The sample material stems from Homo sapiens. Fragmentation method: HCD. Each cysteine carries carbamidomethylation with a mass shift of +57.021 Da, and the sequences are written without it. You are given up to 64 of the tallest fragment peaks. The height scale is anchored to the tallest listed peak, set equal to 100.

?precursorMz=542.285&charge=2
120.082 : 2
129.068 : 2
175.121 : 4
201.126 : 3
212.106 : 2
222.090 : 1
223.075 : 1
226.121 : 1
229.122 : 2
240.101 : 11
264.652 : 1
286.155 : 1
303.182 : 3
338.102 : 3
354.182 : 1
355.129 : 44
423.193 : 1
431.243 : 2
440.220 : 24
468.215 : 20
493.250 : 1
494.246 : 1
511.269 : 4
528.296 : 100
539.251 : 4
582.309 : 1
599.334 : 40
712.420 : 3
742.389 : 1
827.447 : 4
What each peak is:
mz,ion
175.12,y1
303.18,y2
431.24,y3
528.30,y4
264.65,y4^2
599.33,y5
712.42,y6
827.45,y7
286.16,y2-NH3
511.27,y4-NH3
582.31,y5-NH3
240.10,b2-NH3
355.13,b3-NH3
468.22,b4-NH3
539.25,b5-NH3
201.13,internal DL-CO
226.12,internal PQ
229.12,internal DL
354.18,internal PQQ
Best match: QQDLAPQQR
ID confidence: confident, 99%
Modified residues: none
Formula: C44H74N16O16
Protein match: Tumor necrosis factor receptor superfamily member 10B (TNFRSF10B, O14763)
Location: 58-66
Order not shown by the fragments: none